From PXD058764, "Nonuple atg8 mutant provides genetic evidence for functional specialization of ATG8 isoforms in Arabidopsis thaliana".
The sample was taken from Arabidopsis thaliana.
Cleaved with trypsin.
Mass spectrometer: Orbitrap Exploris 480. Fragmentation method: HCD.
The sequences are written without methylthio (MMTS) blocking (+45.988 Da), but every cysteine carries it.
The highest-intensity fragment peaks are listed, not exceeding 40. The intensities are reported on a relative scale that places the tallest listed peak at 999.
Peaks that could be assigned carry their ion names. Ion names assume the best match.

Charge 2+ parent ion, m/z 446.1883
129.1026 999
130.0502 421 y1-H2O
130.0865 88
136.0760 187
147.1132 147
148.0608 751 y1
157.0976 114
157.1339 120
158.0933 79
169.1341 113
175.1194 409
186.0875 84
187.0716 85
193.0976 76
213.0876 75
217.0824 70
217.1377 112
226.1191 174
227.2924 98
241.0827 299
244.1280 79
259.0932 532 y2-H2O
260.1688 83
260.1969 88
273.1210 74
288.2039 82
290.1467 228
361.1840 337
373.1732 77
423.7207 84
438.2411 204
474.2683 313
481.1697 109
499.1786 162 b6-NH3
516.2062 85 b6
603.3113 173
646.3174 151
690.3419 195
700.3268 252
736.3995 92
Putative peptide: SGENAGVEE
Conf.: 0.90
Modified residues: none
Error: +0.3 ppm
Intensity explained: 25%
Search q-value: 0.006
Residues the ladder does not order: S1-G6, V7-E8